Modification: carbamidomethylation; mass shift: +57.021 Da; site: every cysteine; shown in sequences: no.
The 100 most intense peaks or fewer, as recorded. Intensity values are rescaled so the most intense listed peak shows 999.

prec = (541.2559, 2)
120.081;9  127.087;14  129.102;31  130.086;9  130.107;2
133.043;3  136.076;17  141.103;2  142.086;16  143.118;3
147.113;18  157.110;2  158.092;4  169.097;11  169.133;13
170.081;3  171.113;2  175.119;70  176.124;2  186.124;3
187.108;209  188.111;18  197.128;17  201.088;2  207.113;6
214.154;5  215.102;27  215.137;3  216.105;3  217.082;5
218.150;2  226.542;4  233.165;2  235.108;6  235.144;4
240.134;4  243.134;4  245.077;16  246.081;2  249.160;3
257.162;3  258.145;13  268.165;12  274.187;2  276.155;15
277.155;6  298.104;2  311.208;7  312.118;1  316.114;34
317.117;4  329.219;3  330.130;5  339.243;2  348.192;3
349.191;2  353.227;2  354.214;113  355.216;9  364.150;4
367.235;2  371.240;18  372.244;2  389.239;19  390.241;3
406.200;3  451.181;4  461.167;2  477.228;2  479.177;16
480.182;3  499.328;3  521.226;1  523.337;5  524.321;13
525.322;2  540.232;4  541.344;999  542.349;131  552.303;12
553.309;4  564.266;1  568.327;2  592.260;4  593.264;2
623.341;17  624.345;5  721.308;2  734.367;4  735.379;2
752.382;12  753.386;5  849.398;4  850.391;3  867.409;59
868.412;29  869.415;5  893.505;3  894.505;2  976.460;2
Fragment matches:
187.108 a2
867.409 y7
316.114 DEA internal
129.102 y1-H2O
868.412 y7 13C
215.102 b2
389.239 y3
188.111 a2 13C
147.113 y1
136.076 imm. Y
623.341 y5
245.077 DE internal
479.177 DEAY internal
276.155 y2
258.145 y2-H2O
752.382 y6
552.303 y4
130.086 y1-NH3
277.155 YL internal
207.113 AY-CO internal
235.108 AY internal
753.386 y6 13C
624.345 y5 13C
217.082 DE-CO internal
869.415 y7 13C2
330.130 b3
734.367 y6-H2O
317.117 DEA internal 13C
553.309 y4 13C
364.150 EAY internal
243.134 LE internal
849.398 y7-H2O
249.160 YL-CO internal
480.182 DEAY internal 13C
390.241 y3 13C
215.137 LE-CO internal
406.200 YLE internal
216.105 b2 13C
348.192 AYL internal
201.088 EA internal
246.081 DE internal 13C
130.107 y1-H2O 13C
298.104 DEA-H2O internal
312.118 b3-H2O
Likeliest peptide: DVDEAYLEK (0.99)
PTMs: none
Mass error: -0.3 ppm
Share of listed intensity explained: 30%
From protein: Glutamate--tRNA ligase (gltX, H9UAR2)
Neutral mass: 1080.497 Da

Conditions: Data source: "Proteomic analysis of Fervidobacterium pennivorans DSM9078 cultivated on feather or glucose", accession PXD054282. The analysed material came from Fervidobacterium pennivorans DSM 9078. Digestion of the proteins employed trypsin. Data acquired on Orbitrap Exploris 480.